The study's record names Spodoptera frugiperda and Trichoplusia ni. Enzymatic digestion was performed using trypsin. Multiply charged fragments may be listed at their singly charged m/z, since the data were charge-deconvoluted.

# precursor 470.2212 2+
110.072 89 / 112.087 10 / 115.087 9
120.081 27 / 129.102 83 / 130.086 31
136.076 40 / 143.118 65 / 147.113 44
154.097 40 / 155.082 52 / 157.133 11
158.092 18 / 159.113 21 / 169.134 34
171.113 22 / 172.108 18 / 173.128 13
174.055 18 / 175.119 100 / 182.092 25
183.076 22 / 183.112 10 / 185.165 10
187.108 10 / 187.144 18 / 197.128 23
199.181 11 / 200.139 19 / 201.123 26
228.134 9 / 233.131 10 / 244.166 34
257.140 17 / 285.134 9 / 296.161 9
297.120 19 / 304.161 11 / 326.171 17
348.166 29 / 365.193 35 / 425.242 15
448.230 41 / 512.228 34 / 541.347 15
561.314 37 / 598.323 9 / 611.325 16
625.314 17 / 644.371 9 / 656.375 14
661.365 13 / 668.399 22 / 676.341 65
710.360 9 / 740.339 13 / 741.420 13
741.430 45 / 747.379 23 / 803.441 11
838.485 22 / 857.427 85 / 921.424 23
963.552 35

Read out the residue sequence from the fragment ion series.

Precursor: m/z 470.2212; charge: 2+; neutral mass: 938.428 Da.

In the y series, reading runs from the C-terminus and begins at water plus a proton (19.018):
y1 175.119: +156.101 = R
y2 365.193: +190.074 = W(+3.99)
y3 512.228: +147.035 = M(+15.99)
y4 625.314: +113.086 = L/I
y5 740.339: +115.025 = D
What remains between the final y ion and the whole peptide (MH+)? 199.10 = possibly A + Q (order not shown)

These singly charged ions give only part of the sequence: [199.10]DLM[+15.9949]W[+3.9949]R. L stands for leucine or isoleucine, which have the same mass.

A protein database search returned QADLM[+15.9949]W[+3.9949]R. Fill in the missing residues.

199.10 = QA (calculated 199.096)
Its calculated mass is 938.428 Da, and the precursor gives 938.428.

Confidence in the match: probable
Marked peaks:
  175.119 y1 +R
  365.193 y2 +W[+3.9949]
  512.228 y3 +M[+15.9949]
  625.314 y4 +L
  740.339 y5 +D
  158.092 y1-NH3
  348.166 y2-NH3
  448.230 y3-CH4SO
  561.314 y4-CH4SO
  676.341 y5-CH4SO
  747.379 y6-CH4SO
  182.092 b2-H2O
  183.076 b2-NH3
  297.120 b3-H2O
  172.108 a2
  112.087 imm(R-NH3)